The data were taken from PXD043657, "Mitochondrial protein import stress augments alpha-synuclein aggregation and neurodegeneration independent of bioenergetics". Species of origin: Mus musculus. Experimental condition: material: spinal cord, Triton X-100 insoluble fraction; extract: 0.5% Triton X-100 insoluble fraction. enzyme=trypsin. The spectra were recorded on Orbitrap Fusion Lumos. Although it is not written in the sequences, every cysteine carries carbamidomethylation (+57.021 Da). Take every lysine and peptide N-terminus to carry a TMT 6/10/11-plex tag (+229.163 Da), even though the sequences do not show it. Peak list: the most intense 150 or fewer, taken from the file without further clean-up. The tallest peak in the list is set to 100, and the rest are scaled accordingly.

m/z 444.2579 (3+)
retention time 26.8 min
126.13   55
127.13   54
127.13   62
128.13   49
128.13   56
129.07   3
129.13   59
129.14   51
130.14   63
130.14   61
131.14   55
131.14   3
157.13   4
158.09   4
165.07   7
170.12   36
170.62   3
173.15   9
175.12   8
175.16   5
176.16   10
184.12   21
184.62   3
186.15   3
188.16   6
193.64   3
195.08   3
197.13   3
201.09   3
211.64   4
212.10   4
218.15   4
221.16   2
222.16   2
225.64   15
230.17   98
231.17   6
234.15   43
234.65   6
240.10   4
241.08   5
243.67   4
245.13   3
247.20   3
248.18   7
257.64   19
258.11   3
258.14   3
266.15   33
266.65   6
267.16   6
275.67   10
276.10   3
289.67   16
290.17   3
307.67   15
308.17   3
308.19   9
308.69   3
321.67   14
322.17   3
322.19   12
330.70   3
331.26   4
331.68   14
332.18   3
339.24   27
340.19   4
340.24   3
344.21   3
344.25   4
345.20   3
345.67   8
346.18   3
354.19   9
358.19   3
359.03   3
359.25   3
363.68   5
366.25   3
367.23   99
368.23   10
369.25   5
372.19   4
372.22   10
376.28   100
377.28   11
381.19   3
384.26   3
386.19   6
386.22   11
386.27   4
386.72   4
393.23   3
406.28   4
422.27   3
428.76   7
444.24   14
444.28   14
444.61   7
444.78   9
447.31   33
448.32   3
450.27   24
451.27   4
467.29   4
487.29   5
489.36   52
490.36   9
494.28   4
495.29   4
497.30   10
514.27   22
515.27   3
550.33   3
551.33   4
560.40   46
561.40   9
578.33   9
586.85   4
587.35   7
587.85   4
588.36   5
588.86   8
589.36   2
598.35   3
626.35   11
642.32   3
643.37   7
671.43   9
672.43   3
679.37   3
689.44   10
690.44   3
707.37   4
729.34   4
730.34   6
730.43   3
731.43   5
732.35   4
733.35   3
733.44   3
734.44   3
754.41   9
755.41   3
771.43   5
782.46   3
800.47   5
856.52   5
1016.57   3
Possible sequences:
#1 HM(+15.99)QEALK [very high]
PTMs: oxidation on M2
Chemical formula: C52[13C]8H101N13[15N]2O16S
Theoretical neutral mass: 1329.7481 Da
Precursor error: +2.9 ppm
Source protein: Microtubule-associated protein 1A (Map1a, Q9QYR6)
Protein positions: 683-689
Taxon: Mus musculus
Observed mass: 1329.752 Da
Fragment annotation:
126.13	reporter ion
127.13	reporter ion
127.13	reporter ion
128.13	reporter ion
128.13	reporter ion
129.13	reporter ion
129.14	reporter ion
130.14	reporter ion
130.14	reporter ion
131.14	reporter ion
131.14	reporter ion
184.12	b1²⁺
184.62	b1²⁺ M+1
230.17	whole tag
231.17	whole tag M+1
257.64	b2²⁺
258.14	b2²⁺ M+1
321.67	b3²⁺
322.17	b3²⁺ M+1
339.24	a1
340.24	a1 M+1
359.25	y1-NH3
367.23	b1
368.23	b1 M+1
376.28	y1
377.28	y1 M+1
386.19	b4²⁺
450.27	b2-CH4SO
451.27	b2-CH4SO M+1
489.36	y2
490.36	y2 M+1
514.27	b2
515.27	b2 M+1
560.40	y3
561.40	y3 M+1
578.33	b3-CH4SO
642.32	b3
671.43	y4-H2O
672.43	y4-H2O M+1
689.44	y4
690.44	y4 M+1
707.37	b4-CH4SO
800.47	y5-NH3